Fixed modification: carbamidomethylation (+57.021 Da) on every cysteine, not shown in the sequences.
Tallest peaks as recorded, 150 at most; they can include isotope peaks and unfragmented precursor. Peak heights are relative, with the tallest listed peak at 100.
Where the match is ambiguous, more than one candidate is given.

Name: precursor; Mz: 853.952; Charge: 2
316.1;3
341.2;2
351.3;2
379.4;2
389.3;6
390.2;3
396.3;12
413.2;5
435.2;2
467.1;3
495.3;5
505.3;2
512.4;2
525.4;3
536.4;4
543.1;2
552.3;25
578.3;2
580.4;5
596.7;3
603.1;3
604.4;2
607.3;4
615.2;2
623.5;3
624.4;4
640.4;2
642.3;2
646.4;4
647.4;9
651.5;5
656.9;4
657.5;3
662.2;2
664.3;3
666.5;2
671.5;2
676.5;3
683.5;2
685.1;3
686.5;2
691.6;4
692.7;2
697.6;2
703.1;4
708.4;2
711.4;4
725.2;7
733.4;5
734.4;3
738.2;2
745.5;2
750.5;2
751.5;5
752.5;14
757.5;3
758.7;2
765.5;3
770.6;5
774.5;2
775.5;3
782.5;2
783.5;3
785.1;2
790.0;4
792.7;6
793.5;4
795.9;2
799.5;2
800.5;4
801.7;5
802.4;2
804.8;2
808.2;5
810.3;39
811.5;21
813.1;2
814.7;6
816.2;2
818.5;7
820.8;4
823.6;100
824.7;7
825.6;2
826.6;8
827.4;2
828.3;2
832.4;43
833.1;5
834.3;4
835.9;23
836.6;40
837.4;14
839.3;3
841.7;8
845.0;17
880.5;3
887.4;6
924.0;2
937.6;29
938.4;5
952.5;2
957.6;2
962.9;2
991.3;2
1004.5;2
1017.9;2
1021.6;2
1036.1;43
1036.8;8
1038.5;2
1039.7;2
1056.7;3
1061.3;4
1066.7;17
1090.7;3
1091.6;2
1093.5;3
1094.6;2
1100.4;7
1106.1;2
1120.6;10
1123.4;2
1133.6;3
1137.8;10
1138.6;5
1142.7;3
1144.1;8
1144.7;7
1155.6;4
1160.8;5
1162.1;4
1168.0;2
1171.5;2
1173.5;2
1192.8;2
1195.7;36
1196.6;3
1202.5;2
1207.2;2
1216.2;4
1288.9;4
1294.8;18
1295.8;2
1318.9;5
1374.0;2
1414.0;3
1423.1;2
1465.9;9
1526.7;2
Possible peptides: no peptide assigned
Precursor neutral mass: 1705.889 Da

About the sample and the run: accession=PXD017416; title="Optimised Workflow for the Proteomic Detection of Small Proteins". Organism: Bacillus subtilis subsp. subtilis str. 168. Experimental condition: strain: 168 trp+; material: cells; extract: Lys-C digest; method: LTQ Orbitrap Elite, CID. Fragmentation type: CID. The fragment scans are low resolution (about ±0.5 m/z).